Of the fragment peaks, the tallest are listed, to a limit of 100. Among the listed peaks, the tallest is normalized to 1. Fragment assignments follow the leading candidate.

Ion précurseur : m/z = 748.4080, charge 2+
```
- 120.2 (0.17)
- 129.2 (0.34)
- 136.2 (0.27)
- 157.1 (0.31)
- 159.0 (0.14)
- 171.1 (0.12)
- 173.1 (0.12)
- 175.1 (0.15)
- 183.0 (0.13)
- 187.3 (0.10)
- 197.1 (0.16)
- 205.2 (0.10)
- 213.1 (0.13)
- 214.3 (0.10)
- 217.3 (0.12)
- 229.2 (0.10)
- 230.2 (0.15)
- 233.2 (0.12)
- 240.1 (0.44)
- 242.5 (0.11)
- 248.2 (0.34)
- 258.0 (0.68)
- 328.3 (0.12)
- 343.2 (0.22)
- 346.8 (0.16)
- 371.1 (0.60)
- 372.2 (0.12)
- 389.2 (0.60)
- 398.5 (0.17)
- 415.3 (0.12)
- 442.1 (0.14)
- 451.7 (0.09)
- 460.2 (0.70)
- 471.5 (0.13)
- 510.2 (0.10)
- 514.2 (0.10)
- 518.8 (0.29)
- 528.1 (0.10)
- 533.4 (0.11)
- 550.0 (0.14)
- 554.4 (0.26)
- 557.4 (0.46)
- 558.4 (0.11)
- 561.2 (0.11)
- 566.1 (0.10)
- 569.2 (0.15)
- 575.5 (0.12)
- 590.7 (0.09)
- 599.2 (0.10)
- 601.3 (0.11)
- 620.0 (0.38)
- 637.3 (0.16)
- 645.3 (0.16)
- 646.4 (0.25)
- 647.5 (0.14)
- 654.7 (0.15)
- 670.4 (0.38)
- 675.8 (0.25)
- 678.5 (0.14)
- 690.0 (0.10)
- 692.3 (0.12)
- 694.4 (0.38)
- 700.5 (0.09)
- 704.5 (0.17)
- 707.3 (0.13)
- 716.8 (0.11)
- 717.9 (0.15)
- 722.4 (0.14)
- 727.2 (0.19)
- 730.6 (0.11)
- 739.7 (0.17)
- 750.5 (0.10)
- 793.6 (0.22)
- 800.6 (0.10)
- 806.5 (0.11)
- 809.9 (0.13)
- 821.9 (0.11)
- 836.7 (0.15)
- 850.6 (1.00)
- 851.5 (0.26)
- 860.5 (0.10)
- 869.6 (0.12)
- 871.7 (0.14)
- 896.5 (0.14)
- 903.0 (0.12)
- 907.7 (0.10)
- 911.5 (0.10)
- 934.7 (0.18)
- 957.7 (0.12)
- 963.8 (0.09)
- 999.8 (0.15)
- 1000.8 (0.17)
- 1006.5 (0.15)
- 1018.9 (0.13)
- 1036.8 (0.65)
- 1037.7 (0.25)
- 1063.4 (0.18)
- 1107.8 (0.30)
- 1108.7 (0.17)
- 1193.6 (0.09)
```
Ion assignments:
a1: 129.2
b1: 157.1
imm(W): 159.0
a2 or y2-H2O: 230.2
b2-H2O: 240.1
y2: 248.2
b2: 258.0
b3-H2O: 371.1
b3-H2O isotope: 372.2
b3: 389.2
b4-H2O: 442.1
b4: 460.2
y10++: 554.4
y5: 557.4
y5 isotope: 558.4
y11++: 620.0
b5: 646.4
y12++: 670.4
y6: 694.4
prec-H2O++: 739.7
y7: 793.6
y8: 850.6
y8 isotope: 851.5
y9: 1036.8
y9 isotope: 1037.7
y10: 1107.8
y10 isotope: 1108.7
Best hit: (carb)-LTMAWGVHPIVTK
ID confidence: 90%
Error: -0.2 ppm | Share of listed intensity explained: 50% | Backbone bonds with an ion: 9 of 12 | Protein's organism: Methylorubrum extorquens | Measured neutral mass: 1494.801 Da | Residues the ladder does not order: P9-V11, T12-K13

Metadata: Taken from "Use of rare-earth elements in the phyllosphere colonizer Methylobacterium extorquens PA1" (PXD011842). Biological source: Methylorubrum extorquens PA1. The protease here was trypsin. Spectra were acquired by HCD fragmentation; the instrument was Orbitrap Fusion. Fragment m/z values are accurate only to about 0.5.